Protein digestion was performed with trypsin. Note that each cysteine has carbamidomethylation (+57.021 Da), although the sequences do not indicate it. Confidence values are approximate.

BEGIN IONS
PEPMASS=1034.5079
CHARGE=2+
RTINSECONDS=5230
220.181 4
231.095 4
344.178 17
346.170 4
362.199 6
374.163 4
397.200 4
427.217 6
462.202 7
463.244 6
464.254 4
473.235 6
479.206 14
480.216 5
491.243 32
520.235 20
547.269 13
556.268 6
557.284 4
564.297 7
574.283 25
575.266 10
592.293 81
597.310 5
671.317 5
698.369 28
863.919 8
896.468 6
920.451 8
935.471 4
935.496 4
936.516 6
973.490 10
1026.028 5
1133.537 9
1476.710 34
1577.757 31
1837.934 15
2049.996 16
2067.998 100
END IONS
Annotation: precursor (2067.998) | b5 (592.293) | y13 (1476.710) | b4 (491.243) | y14 (1577.757) | y6 (698.369) | b5-18 (574.283) | b3 (344.178) | y16 (1837.934) | y9 (973.490) | y10 (1133.537) | a5 (564.297) | b4-18 (473.235) | y5 (597.310) | y3 (397.200) | b8 (935.496) | b2 (231.095)
Top hit: TEIFTPFVCGAFTSLYSK (high, 90%)
PTMs: only the fixed ones
Chemical formula: C97H142N20O28S
Calculated monoisotopic mass: 2067.0023 Da
Precursor mass error: -0.5 ppm
Intensity explained: 71%
Cleavages seen: 9 of 17
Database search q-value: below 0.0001
Residues whose order the peaks leave open: T1-E2, P6-V8, G10-F12, S14-L15, Y16-K18